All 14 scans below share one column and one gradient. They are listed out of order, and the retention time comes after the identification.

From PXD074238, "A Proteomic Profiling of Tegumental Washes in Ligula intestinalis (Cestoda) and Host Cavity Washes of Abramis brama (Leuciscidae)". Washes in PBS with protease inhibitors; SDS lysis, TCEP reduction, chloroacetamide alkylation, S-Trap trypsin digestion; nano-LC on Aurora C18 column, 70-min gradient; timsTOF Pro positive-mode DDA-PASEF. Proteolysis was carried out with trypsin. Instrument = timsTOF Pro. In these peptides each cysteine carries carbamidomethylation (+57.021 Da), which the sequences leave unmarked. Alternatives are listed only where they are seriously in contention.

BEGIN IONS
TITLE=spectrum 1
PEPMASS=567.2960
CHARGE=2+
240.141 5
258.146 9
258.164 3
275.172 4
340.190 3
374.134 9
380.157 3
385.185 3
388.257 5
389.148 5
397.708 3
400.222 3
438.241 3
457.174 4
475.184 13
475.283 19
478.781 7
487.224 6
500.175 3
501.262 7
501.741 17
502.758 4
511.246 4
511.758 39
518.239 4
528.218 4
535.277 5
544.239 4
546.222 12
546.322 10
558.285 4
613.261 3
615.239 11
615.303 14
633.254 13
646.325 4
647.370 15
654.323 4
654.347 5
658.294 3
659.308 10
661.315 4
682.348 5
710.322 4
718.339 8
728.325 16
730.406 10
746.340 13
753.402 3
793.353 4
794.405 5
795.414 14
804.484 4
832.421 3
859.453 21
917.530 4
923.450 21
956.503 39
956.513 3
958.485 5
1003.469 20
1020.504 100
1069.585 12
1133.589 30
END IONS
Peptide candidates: {"LPEMTSSIQK": "98%"}
Peak assignments:
258.146	y2-NH3
275.172	y2
340.190	b3
388.257	y3
397.708	y7^2
475.283	y4
546.222	int. PEMTS
633.254	int. PEMTSS
659.308	b6
728.325	b7-H2O
746.340	b7
794.405	y7
923.450	y8
1003.469	y9-NH3
1020.504	y9
1133.589	precursor
Elution time: 22.2 minutes

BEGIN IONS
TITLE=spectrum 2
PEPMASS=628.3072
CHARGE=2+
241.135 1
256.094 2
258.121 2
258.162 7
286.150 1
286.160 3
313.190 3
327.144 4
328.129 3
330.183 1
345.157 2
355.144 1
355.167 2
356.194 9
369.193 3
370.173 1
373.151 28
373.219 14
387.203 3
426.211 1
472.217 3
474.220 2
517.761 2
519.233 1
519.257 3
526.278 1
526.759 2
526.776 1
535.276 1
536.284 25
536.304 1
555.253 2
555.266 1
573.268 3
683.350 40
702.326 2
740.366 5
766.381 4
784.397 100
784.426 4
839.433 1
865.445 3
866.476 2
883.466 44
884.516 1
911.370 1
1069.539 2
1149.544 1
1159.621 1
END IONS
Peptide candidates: {"DAWVTFYPTR": "99%"}
Peak assignments:
258.121	int. AW
345.157	a3
355.144	b3-H2O
356.194	y3-NH3
369.193	int. WVT-H2O
373.151	b3
373.219	y3
387.203	int. WVT
472.217	b4
519.257	y4-NH3
526.278	y8-H2O^2
526.759	y8-NH3^2
526.776	y8-H2O^2 13C
535.276	y8^2
536.284	y4
555.253	b5-H2O
573.268	b5
683.350	y5
702.326	b6-H2O
766.381	y6-H2O
784.397	y6
865.445	y7-H2O
883.466	y7
1069.539	y8
Elution time: 50.9 minutes

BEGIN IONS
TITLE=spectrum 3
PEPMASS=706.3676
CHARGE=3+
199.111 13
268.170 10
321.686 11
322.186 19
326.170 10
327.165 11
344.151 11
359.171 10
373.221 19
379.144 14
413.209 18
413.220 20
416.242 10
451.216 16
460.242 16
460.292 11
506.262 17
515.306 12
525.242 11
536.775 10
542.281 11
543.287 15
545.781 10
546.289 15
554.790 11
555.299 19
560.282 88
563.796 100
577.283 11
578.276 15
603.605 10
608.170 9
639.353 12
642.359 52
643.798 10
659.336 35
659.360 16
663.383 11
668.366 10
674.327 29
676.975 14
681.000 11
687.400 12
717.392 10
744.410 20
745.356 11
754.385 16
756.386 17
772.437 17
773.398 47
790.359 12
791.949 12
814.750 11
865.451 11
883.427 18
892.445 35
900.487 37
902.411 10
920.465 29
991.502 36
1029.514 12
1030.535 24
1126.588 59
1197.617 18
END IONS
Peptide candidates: {"VPGFIQMFAPEGALVFHEK": "98%"}
Peak assignments:
413.209	y3
506.262	y9-H2O^2
543.287	int. PGFIQ
554.790	y10-H2O^2
560.282	y4
563.796	y10^2
642.359	b6
659.360	y5
674.327	int. PGFIQM
772.437	y6
773.398	b7
900.487	y8
920.465	b8
991.502	b9
1126.588	y10
1197.617	y11
Elution time: 71.8 minutes

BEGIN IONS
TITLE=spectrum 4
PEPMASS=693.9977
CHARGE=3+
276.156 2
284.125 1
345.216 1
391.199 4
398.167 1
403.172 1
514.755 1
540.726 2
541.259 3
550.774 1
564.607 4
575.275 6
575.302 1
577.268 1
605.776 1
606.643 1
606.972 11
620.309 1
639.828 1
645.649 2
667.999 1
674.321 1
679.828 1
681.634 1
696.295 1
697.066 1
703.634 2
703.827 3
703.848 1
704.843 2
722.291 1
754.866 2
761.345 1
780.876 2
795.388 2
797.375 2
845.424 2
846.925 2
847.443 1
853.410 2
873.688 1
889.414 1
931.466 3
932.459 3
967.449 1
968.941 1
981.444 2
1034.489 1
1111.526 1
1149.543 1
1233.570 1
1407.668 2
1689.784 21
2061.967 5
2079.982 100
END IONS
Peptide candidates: {"FDKPADEKPAEGGEFSVEK": "99%"}
Peak assignments:
276.156	y2
284.125	int. PAD
391.199	b3
514.755	b9^2
541.259	b10-H2O^2
575.275	y11^2
674.321	b6
703.848	y13^2
761.345	y14^2
795.388	y7
931.466	b8
967.449	b18^2
981.444	y9
1034.489	y10-H2O
1149.543	y11
1689.784	y16
2079.982	precursor
Elution time: 28.0 minutes

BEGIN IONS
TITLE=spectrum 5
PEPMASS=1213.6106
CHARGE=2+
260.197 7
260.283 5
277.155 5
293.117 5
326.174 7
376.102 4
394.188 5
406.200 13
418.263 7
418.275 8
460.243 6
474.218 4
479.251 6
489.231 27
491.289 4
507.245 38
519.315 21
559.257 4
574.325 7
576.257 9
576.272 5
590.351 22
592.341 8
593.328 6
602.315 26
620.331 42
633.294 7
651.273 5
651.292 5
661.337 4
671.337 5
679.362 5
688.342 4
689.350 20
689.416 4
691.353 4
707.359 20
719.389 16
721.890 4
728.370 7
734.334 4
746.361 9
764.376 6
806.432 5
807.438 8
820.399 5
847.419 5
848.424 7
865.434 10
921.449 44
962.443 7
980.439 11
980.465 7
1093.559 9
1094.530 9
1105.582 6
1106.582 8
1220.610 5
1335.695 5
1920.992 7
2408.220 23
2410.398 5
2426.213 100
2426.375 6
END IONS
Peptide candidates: {"IYETLSGTDILDAIDSEATGTLK": "99%"}
Peak assignments:
260.197	y2
277.155	b2
293.117	int. YE
406.200	b3
418.263	y4
479.251	a4
489.231	b4-H2O
507.245	b4
519.315	y5
590.351	y6
602.315	b5-H2O
620.331	b5
689.350	b6-H2O
707.359	b6
719.389	y7
746.361	b7-H2O
764.376	b7
806.432	y8
847.419	b8-H2O
865.434	b8
921.449	y9
962.443	b9-H2O
980.465	b9
1093.559	b10
1105.582	y11
1106.582	y11 13C
1220.610	y12
2426.213	precursor
Elution time: 72.5 minutes

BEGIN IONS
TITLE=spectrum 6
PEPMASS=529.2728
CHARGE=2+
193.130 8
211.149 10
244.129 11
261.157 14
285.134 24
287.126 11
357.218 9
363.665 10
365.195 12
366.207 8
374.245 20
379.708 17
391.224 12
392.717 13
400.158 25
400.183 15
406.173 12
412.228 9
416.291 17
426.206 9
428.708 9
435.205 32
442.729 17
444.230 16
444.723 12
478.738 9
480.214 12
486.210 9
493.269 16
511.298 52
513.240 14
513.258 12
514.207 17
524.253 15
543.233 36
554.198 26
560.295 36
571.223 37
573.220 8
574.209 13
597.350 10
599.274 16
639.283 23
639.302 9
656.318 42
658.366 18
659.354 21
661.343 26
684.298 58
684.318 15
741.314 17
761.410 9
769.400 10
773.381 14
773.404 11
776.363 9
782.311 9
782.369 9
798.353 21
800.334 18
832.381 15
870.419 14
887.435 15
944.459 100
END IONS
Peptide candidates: {"LGNDFHINK": "99%"}
Peak assignments:
244.129	y2-NH3
261.157	y2
357.218	y3-NH3
365.195	int. HIN
374.245	y3
400.183	b4
444.230	y7^2
511.298	y4
514.207	int. NDFH
656.318	a6
658.366	y5
684.318	b6
773.404	y6
870.419	y7-NH3
887.435	y7
944.459	y8
Elution time: 25.5 minutes

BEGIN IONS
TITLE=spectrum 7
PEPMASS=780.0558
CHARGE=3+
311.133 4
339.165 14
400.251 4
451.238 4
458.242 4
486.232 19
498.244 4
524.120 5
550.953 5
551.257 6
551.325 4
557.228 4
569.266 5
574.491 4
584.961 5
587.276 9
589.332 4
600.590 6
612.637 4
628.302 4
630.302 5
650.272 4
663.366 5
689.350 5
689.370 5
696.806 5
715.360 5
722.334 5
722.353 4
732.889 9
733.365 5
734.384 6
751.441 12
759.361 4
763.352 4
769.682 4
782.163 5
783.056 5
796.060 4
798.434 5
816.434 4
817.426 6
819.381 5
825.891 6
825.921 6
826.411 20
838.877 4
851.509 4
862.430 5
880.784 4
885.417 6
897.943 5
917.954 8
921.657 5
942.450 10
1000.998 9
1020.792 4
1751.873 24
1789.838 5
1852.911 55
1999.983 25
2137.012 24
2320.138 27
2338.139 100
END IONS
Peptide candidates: {"(pyro)-QNLFTTWSHHLQQANVQFR": "99%"}
Peak assignments:
339.165	b3
458.242	a4
486.232	b4
569.266	b5-H2O
587.276	b5
663.366	y5
689.370	y11^2
732.889	y12^2
734.384	y6
825.921	y13^2
917.954	y15-H2O^2
1751.873	y14
1789.838	b15
1852.911	y15
1999.983	y16
2338.139	precursor
Elution time: 61.6 minutes

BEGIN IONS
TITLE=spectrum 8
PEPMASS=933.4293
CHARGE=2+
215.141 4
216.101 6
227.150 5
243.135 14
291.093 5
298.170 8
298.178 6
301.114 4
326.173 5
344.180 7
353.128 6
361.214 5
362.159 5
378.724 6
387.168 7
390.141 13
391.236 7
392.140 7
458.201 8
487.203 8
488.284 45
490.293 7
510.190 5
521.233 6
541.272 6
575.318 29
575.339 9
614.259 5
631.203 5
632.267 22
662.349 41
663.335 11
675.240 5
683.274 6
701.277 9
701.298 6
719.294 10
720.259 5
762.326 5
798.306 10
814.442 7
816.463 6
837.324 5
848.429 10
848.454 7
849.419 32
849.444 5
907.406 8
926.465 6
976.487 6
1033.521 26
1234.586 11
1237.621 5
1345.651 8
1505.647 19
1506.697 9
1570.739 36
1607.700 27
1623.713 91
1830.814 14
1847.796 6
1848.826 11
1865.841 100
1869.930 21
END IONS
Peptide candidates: {"EITCQSNGQWSSPFPK": "99%"}
Peak assignments:
215.141	a2
243.135	b2
326.173	b3-H2O
344.180	b3
390.141	int. TCQ
391.236	y3
458.201	int. WSSP
488.284	y4
575.318	y5
614.259	b5-H2O
632.267	b5
662.349	y6
701.298	b6-H2O
719.294	b6
848.429	y7
976.487	y8
1033.521	y9
1234.586	y11
1505.647	y13-NH3
1623.713	y14
1865.841	precursor
Elution time: 41.9 minutes

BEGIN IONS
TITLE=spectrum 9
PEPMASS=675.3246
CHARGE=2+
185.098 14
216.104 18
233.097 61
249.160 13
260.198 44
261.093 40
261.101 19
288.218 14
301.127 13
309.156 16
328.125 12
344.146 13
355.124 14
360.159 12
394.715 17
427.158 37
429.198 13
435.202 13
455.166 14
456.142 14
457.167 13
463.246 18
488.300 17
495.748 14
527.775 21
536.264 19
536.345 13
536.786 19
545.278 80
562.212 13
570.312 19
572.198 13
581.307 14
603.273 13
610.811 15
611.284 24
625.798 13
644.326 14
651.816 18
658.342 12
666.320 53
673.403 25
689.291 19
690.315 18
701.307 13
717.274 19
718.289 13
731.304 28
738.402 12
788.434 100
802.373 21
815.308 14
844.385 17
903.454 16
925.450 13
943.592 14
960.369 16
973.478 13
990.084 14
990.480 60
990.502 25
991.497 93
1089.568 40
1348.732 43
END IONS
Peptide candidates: {"EMVSDDHYILK": "99%"}
Peak assignments:
233.097	a2
260.198	y2
261.093	b2
301.127	int. HY
360.159	b3
394.715	y6^2
495.748	y8^2
536.345	y4
545.278	y9^2
562.212	b5
610.811	y10^2
666.320	precursor-H2O^2
673.403	y5
788.434	y6
903.454	y7
973.478	y8-NH3
990.480	y8
1089.568	y9
Elution time: 32.5 minutes

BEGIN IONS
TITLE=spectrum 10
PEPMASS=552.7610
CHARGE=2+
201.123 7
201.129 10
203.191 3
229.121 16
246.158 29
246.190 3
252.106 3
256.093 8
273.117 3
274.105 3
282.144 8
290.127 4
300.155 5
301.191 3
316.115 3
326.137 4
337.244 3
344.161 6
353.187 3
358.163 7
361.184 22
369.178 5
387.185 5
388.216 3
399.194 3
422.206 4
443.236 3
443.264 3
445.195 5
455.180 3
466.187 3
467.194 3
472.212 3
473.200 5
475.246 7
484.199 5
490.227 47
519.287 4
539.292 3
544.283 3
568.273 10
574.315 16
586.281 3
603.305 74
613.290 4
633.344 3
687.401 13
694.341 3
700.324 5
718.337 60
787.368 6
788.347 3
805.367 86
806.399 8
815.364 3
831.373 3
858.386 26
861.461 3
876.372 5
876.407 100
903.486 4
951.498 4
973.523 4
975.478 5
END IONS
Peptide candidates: {"EVASDLEDAR": "99%"}
Peak assignments:
201.123	a2
229.121	b2
246.158	y2
256.093	int. ASD-H2O
274.105	int. ASD
282.144	b3-H2O
300.155	b3
316.115	int. EDA
344.161	y3-NH3
358.163	int. DLE
361.184	y3
369.178	b4-H2O
387.185	b4
445.195	int. SDLE
472.212	y4-H2O
473.200	y4-NH3
484.199	b5-H2O
490.227	y4
586.281	y5-NH3
603.305	y5
700.324	y6-H2O
718.337	y6
787.368	y7-H2O
788.347	y7-NH3
805.367	y7
858.386	y8-H2O
876.407	y8
975.478	y9
Elution time: 22.9 minutes

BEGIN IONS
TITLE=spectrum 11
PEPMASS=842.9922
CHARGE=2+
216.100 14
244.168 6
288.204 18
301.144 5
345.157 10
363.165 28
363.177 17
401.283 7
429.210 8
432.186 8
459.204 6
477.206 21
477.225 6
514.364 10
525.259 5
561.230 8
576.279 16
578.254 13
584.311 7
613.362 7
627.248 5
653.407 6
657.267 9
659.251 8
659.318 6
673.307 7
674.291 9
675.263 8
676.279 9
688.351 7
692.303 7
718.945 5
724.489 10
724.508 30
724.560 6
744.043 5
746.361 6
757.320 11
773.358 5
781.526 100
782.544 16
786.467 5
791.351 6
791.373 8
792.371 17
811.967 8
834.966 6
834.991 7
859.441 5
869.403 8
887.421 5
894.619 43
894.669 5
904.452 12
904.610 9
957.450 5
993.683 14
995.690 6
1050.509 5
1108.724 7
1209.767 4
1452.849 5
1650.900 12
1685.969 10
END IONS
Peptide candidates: {"NTFNTNVIGPLLIIR": "99%"}
Peak assignments:
216.100	b2
288.204	y2
345.157	b3-H2O
363.165	b3
401.283	y3
429.210	int. NTNV
459.204	b4-H2O
477.206	b4
514.364	y4
561.230	b5-NH3
578.254	b5
653.407	y12-NH3^2
674.291	b6-H2O
675.263	b6-NH3
692.303	b6
724.508	y6
773.358	b7-H2O
781.526	y7
791.373	b7
887.421	b8-NH3
894.619	y8
904.452	b8
993.683	y9
1452.849	y13-NH3
Elution time: 70.0 minutes

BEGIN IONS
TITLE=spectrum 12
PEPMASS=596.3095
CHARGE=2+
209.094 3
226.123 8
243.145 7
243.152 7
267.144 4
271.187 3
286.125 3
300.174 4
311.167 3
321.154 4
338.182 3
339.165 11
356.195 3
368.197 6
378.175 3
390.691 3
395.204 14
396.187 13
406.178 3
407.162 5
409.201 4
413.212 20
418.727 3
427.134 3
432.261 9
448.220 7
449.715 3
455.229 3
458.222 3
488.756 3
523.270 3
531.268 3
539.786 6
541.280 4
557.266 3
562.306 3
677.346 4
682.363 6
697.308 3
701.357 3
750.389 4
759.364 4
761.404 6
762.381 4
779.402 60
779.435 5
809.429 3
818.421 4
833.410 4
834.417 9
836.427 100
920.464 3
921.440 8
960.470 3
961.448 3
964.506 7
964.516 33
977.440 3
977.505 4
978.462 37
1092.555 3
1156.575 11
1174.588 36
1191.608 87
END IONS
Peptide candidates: {"(ac)-ANKGPSYGLSR": "99%"}
Peak assignments:
243.145	int. NK
338.182	b3-H2O
339.165	b3-NH3
356.195	b3
395.204	b4-H2O
396.187	b4-NH3
409.201	b8^2
413.212	b4
432.261	y4
531.268	y10-NH3^2
539.786	y10^2
682.363	y6
761.404	y7-H2O
762.381	y7-NH3
779.402	y7
818.421	y8-H2O
836.427	y8
964.516	y9
1191.608	precursor
Elution time: 23.6 minutes

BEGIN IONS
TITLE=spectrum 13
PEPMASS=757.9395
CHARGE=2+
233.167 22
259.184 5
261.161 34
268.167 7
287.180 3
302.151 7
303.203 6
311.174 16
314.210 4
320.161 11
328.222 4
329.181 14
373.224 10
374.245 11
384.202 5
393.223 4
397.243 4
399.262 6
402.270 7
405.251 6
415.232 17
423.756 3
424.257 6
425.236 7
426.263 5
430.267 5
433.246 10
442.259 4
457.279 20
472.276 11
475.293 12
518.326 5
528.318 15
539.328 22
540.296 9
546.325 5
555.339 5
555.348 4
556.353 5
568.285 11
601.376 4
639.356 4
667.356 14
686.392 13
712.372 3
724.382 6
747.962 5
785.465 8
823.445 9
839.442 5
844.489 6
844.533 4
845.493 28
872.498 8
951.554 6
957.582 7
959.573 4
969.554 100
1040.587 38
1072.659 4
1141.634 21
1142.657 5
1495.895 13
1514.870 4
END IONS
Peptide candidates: {"FLITAPSVFHVGVK": "99%"}
Peak assignments:
233.167	a2
261.161	b2
303.203	y3
328.222	int. LIT
374.245	b3
384.202	int. VFH
393.223	int. HVGV
399.262	int. LITA
402.270	y4
457.279	b4-H2O
475.293	b4
528.318	b5-H2O
539.328	y5
546.325	b5
568.285	int. PSVFH
667.356	int. PSVFHV
686.392	y6
785.465	y7
872.498	y8
951.554	y9-H2O
969.554	y9
1040.587	y10
1141.634	y11
1514.870	precursor
Elution time: 58.0 minutes

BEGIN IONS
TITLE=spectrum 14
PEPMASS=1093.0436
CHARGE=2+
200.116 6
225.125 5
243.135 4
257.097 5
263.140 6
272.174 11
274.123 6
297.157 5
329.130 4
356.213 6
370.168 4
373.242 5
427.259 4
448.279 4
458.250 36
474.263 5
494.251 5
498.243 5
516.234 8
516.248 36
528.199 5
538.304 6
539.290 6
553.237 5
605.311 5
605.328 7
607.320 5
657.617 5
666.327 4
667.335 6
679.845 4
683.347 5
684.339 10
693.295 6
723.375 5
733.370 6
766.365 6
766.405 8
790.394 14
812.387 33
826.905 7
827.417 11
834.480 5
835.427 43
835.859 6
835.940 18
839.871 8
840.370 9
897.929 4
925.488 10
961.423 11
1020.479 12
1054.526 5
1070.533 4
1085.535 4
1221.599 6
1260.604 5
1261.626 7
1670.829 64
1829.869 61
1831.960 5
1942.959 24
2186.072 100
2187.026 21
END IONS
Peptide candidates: {"EILCPAQIQLDNGQFWPR": "99%"}
Peak assignments:
225.125	b2-H2O
243.135	b2
272.174	y2
274.123	int. LC
297.157	int. PAQ
356.213	b3
458.250	y3
498.243	b4-H2O
516.248	b4
605.311	y4
666.327	b6-H2O
684.339	b6
733.370	y5
790.394	y6
812.387	b7
826.905	y14-NH3^2
835.427	y14^2
925.488	b8
1260.604	y10
1829.869	y15
1942.959	y16
Elution time: 63.5 minutes